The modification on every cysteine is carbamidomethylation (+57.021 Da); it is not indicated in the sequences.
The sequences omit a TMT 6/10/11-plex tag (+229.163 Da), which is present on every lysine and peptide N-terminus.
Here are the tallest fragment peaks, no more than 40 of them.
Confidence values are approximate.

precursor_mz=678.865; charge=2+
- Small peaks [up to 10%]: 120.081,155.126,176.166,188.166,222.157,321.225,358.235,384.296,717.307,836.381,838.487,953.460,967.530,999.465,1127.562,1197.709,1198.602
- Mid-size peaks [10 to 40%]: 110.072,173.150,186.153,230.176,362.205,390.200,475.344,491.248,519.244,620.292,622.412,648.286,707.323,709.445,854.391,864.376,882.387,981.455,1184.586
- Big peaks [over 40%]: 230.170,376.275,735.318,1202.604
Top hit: CEESFVK [99%]
PTMs: only the fixed ones | Theoretical neutral mass: 1355.7161 Da | Explained intensity: 69% | Residues the ladder does not order: none
Fragment annotation:
120.081 → immonium F
230.170 → cleaved tag
362.205 → a1
376.275 → y1
390.200 → b1
475.344 → y2
491.248 → a2
519.244 → b2
620.292 → a3
622.412 → y3
648.286 → b3
707.323 → a4
709.445 → y4
717.307 → b4-H2O
735.318 → b4
838.487 → y5
854.391 → a5
864.376 → b5-H2O
882.387 → b5
953.460 → a6
967.530 → y6
981.455 → b6

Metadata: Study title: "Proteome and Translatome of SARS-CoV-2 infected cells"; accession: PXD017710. Sample species: Homo sapiens. Digestion of the proteins employed trypsin. The fragmentation method was HCD, and the measurements were made on Q Exactive HF.